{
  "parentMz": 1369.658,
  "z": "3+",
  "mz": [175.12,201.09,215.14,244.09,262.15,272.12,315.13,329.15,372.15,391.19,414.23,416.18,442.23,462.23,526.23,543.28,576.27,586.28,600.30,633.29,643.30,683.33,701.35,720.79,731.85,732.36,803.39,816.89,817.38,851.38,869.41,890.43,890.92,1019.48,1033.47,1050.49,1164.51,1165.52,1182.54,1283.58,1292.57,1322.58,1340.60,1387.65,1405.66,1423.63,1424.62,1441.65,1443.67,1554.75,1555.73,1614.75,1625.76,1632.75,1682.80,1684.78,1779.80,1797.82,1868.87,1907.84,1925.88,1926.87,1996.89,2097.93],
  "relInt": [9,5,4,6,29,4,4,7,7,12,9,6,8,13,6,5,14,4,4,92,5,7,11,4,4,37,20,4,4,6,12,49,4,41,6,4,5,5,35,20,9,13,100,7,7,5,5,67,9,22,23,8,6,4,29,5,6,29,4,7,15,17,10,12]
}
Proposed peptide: unknown
Precursor neutral mass: 4105.952 Da

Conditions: Species sampled: Homo sapiens. Conditions of this sample: material: cells; extract: streptavidin pull-down of biotinylated proteins. Enzyme: trypsin. Spectra were acquired on Q Exactive HF. MS2 resolution: low (0.5 m/z tolerance).